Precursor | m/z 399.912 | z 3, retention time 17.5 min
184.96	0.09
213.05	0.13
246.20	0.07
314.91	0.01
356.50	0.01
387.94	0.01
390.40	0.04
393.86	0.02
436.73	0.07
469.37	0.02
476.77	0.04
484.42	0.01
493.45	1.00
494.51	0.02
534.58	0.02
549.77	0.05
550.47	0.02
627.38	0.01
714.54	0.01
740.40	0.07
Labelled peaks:
246.20 y2
714.54 y7
436.73 y9²⁺
493.45 y10²⁺
549.77 y11²⁺
213.05 b2
476.77 b10²⁺
184.96 a2
First choice: VIISAPAKGDVK
Certainty: 99%
Also possible: none
Modifications: none; Calculated mass: 1196.7129 Da; Share of listed intensity explained: 85%; Bonds covered: 5 of 11; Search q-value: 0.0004; From protein: Glyceraldehyde-3-phosphate dehydrogenase (gap, A0A5D0WNV3); Protein positions: 118-129; Stretches of unproven order: S4-A5, P6-D10, V11-K12

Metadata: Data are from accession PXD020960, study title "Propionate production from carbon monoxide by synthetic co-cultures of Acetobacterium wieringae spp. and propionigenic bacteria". The study's record names Acetobacterium wieringae and Anaerotignum neopropionicum DSM 3847. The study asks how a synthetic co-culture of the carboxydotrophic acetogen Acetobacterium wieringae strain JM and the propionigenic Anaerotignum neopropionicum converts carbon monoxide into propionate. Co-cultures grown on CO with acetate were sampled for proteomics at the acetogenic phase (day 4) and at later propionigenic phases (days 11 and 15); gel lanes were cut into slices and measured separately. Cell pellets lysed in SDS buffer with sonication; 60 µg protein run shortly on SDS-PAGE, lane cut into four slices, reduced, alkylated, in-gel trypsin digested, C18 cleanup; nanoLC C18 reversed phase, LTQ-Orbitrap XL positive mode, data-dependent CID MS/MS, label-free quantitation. Conditions of this sample: strain: Acetobacterium wieringae strain JM + Anaerotignum neopropionicum DSM 3847; material: cell pellet; treatment: carbon monoxide with 20 mM acetate; medium: basal medium with 1 mM formate, 0.1 g/L yeast extract, 20 mM acetate, CO/N2/CO2 (50:30:20) headspace; time: day 15; extract: SDS lysate, in-gel trypsin digest; fraction: gel slice 1. Digestion was done with trypsin. Fragmented by CID. Fragment masses are of low resolution, good to about 0.5 m/z.